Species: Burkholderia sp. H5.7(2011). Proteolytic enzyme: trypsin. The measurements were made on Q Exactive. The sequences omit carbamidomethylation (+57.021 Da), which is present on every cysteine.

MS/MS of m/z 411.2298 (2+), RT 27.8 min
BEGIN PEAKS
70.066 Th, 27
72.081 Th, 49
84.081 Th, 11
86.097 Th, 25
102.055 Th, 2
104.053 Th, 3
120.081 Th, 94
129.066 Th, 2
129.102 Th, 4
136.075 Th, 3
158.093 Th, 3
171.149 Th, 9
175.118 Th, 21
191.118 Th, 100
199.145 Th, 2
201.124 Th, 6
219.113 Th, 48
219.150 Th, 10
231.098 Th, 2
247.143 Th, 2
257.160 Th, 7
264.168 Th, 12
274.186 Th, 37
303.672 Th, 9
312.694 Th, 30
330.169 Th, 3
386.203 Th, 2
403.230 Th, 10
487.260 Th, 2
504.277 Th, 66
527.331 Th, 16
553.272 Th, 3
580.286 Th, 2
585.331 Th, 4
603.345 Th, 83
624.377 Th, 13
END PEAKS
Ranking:
1. AFVTEVR (99%)
Precursor mass error: +0.9 ppm
Explained intensity: 76%
Backbone bonds with an ion: 5 of 6
Measured neutral mass: 820.445 Da
Order not shown by the fragments: A1-F2
Labelled peaks: 175.118 (y1) | 274.186 (y2) | 403.230 (y3) | 504.277 (y4) | 603.345 (y5) | 219.113 (b2) | 158.093 (y1-17) | 257.160 (y2-17) | 386.203 (y3-17) | 585.331 (y5-18) | 191.118 (a2) | 201.124 (VT internal) | 219.150 (FV-28 internal) | 231.098 (TE internal) | 247.143 (FV internal) | 72.081 (immonium V) | 102.055 (immonium E) | 120.081 (immonium F)